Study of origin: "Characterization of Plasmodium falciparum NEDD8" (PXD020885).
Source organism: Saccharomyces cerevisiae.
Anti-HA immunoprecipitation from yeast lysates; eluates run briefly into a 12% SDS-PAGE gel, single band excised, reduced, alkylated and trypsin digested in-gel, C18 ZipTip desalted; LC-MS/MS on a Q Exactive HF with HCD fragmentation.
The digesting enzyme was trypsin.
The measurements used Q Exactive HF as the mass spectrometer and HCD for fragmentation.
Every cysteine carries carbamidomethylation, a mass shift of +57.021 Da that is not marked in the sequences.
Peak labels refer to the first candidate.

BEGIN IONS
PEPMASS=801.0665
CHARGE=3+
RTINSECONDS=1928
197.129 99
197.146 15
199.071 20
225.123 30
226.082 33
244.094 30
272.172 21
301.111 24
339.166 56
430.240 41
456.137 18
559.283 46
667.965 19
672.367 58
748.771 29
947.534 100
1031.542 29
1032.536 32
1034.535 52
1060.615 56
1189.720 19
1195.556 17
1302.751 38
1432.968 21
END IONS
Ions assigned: 197.13 = a2, 225.12 = b2, 226.08 = internal-NE-H2O, 244.09 = internal-NE, 272.17 = y2, 339.17 = b3, 430.24 = y4, 559.28 = y5, 672.37 = y6, 947.53 = y8, 1060.62 = y9, 1302.75 = y11
Top candidate: [Gln->pyro-Glu]-QINENDAEAMNKIFKIEGTPR (90%)
PTMs: cyclisation to pyroglutamate on the N-terminus
Molecular formula: C103H165N29O35S
Bonds covered: 9 of 20
Precursor neutral mass: 2400.178 Da
Residues the ladder does not order: Q1-I2, E4-M10, N11-K12, F14-K15, G18-T19, P20-R21